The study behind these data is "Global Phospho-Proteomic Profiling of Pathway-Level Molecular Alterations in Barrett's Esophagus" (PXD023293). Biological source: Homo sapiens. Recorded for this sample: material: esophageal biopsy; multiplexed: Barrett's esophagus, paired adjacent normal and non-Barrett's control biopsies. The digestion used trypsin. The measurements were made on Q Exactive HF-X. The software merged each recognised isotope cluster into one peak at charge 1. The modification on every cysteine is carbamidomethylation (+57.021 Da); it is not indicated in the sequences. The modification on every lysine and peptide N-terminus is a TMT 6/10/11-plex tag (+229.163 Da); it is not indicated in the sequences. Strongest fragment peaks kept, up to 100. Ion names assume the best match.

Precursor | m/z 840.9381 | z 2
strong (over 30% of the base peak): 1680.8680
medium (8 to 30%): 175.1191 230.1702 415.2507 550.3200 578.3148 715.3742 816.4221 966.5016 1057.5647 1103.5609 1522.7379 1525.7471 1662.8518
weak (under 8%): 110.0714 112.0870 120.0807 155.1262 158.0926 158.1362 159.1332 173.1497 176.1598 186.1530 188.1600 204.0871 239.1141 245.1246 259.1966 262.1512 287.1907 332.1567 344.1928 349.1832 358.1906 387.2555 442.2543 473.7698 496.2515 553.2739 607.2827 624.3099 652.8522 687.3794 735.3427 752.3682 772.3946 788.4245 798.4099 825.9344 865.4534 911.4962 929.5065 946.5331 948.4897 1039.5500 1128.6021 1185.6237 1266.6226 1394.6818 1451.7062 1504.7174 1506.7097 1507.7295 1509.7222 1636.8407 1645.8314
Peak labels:
mz,ion
175.1191,y1
262.1512,y2
349.1832,y3
496.2515,y4
553.2739,y5
624.3099,y6
752.3682,y7
865.4534,y8
966.5016,y9
1103.5609,y10
1266.6226,y11
1394.6818,y12
287.1907,b1
415.2507,b2
578.3148,b3
715.3742,b4
816.4221,b5
929.5065,b6
1057.5647,b7
1128.6021,b8
1185.6237,b9
158.0926,y1-NH3
245.1246,y2-NH3
332.1567,y3-NH3
607.2827,y6-NH3
735.3427,y7-NH3
948.4897,y9-H2O
798.4099,b5-H2O
911.4962,b6-H2O
1039.5500,b7-H2O
259.1966,a1
387.2555,a2
550.3200,a3
687.3794,a4
788.4245,a5
1680.8680,prec
239.1141,int(HT)
110.0714,immonium H
112.0870,immonium R-NH3
120.0807,immonium F
230.1702,intact tag
Candidates, best first:
  GQYHTLQAGFSSR (confidence 99%)
Modifications: only the fixed ones; Formula: C71[13C]4H114N21[15N]O22; Mass error: +2.0 ppm; Explained intensity: 75%; Backbone bonds with an ion: 12 of 12; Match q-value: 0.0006; From protein: Plakophilin-3 (PKP3, Q9Y446); Order not shown by the fragments: none